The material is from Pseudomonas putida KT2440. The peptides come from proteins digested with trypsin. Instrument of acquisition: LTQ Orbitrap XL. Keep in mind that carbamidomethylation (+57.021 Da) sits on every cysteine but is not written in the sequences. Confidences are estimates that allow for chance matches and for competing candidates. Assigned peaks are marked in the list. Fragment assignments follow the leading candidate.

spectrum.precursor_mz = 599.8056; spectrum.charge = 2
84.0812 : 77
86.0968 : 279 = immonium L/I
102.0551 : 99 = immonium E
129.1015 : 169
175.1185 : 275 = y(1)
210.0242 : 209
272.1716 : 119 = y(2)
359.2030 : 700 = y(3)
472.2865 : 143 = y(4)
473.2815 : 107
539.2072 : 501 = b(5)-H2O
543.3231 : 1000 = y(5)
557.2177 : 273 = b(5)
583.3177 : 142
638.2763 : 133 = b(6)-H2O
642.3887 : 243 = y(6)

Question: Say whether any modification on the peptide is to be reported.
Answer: Yes. Reportable: cyclisation to pyroglutamate on the N-terminus.

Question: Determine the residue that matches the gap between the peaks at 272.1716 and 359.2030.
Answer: Spacing 87.0314 -> serine (S), residue mass 87.0320.

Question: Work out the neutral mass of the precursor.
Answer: A neutral mass of 1197.597 Da follows from (m/z − 1.00728) × 2.

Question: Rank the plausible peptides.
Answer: [-17.0265]-QTENTVAISPR - 99%

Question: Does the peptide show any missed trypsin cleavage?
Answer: Missed cleavages: none.